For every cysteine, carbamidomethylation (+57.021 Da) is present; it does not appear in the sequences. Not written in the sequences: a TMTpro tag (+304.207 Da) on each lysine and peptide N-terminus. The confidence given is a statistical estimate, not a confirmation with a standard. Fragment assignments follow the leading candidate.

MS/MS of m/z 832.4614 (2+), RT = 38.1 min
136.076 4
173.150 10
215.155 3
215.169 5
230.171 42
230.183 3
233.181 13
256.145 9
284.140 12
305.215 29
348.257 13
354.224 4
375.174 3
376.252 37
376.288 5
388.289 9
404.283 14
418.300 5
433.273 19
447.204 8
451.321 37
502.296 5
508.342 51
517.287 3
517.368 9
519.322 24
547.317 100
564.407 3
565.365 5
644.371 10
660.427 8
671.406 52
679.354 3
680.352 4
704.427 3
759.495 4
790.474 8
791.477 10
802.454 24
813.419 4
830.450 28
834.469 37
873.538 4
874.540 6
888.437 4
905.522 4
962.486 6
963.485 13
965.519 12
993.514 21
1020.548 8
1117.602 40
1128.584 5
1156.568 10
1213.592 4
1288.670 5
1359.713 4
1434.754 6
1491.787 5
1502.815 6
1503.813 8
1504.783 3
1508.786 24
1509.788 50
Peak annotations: 136.076 Imm-Y; 256.145 int PW-CO; 284.140 int PW; 305.215 tag ion; 348.257 a1; 376.252 b1; 433.273 b2; 447.204 int PWY; 451.321 y1; 508.342 y2; 519.322 a3; 547.317 b3; 644.371 b4; 671.406 y3; 802.454 a5; 813.419 b5-NH3; 830.450 b5; 834.469 y4; 965.519 a6; 993.514 b6; 1020.548 y5; 1117.602 y6; 1128.584 a7; 1156.568 b7; 1213.592 b8; 1288.670 y8
Call: AGNPWYYGK (prob. 0.99)
Modified residues: only the fixed ones | Theoretical neutral mass: 1662.9015 Da | Matched intensity: 65% | Backbone bonds with an ion: 8 of 8 | Protein match: SH2/SH3 adapter protein NCK1 (NCK1, P16333) | Neutral mass: 1662.908 Da | Specificity: one end was not made by the enzyme | Stretches of unproven order: none

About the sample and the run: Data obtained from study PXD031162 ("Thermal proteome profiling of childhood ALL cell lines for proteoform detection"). The sample was prepared from Homo sapiens. Sample conditions: material: cells; health: childhood B cell precursor acute lymphoblastic leukemia; extract: soluble protein after heat treatment; fraction: 56. Digestion protease: trypsin. Spectra from Q Exactive HF, fragmentation method HCD.